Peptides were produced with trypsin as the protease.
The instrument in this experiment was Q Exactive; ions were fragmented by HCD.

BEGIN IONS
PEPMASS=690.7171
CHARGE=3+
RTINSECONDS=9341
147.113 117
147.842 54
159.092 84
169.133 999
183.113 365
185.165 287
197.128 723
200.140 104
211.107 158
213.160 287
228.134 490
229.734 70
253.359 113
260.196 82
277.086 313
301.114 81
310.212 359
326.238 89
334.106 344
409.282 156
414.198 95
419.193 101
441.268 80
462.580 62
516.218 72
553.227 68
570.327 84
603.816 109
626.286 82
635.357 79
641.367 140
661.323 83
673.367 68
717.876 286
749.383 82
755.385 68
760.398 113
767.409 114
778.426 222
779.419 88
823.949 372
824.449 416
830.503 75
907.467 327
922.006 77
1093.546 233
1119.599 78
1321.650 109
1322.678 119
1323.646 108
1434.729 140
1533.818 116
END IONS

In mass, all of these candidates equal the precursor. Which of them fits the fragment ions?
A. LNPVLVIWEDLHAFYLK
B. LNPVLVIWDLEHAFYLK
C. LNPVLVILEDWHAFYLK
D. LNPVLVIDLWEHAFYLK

Answer: D, LNPVLVIDLWEHAFYLK. The number of matched b and y ions is 15 for A, 16 for B, 15 for C and 18 for D.

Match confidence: 0.99
Ions assigned:
147.113 → y1
159.092 → imm. W
169.133 → int(PV-CO)
185.165 → int(VL-CO)
197.128 → int(PV)
200.140 → a2
211.107 → b2-NH3
213.160 → int(VL)
228.134 → b2
260.196 → y2
310.212 → int(PVL)
409.282 → int(PVLV)
441.268 → int(LVID)
570.327 → y4
603.816 → y9(2+)
641.367 → y5
661.323 → y10(2+)
717.876 → y11(2+)
767.409 → y12(2+)
778.426 → y6
823.949 → y13(2+)
824.449 → b14(2+)
907.467 → y7
922.006 → y15(2+)
1093.546 → y8
1321.650 → y10
1434.729 → y11
1533.818 → y12